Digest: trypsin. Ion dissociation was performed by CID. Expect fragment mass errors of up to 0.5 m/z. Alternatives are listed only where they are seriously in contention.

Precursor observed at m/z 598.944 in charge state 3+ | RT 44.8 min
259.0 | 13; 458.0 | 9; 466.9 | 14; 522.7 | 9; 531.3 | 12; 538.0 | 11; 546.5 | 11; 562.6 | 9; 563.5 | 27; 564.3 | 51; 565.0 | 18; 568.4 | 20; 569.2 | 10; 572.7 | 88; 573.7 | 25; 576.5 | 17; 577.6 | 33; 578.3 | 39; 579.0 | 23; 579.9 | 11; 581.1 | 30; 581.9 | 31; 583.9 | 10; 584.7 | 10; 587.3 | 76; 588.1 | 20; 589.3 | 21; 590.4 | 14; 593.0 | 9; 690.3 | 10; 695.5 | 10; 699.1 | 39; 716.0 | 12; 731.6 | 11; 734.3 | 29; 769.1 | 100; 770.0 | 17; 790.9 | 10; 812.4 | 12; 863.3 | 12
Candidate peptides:
- [Carbamidomethyl]-NSFREQLEEEEEAK [low, 40%]
- something unlisted [low, 60%]
Fragment annotation:
259.0 | 13 [b2]; 458.0 | 9 [unassigned]; 466.9 | 14 [b7^2]; 522.7 | 9 [unassigned]; 531.3 | 12 [b8^2]; 538.0 | 11 [unassigned]; 546.5 | 11 [unassigned]; 562.6 | 9 [unassigned]; 563.5 | 27 [unassigned]; 564.3 | 51 [unassigned]; 565.0 | 18 [unassigned]; 568.4 | 20 [unassigned]; 569.2 | 10 [unassigned]; 572.7 | 88 [unassigned]; 573.7 | 25 [unassigned]; 576.5 | 17 [unassigned]; 577.6 | 33 [unassigned]; 578.3 | 39 [unassigned]; 579.0 | 23 [unassigned]; 579.9 | 11 [unassigned]; 581.1 | 30 [unassigned]; 581.9 | 31 [unassigned]; 583.9 | 10 [unassigned]; 584.7 | 10 [unassigned]; 587.3 | 76 [unassigned]; 588.1 | 20 [unassigned]; 589.3 | 21 [unassigned]; 590.4 | 14 [unassigned]; 593.0 | 9 [precursor-H2O^3]; 690.3 | 10 [unassigned]; 695.5 | 10 [y11^2]; 699.1 | 39 [unassigned]; 716.0 | 12 [b11-H2O^2]; 731.6 | 11 [unassigned]; 734.3 | 29 [y6]; 769.1 | 100 [y12^2]; 770.0 | 17 [unassigned]; 790.9 | 10 [unassigned]; 812.4 | 12 [y13^2]; 863.3 | 12 [y7]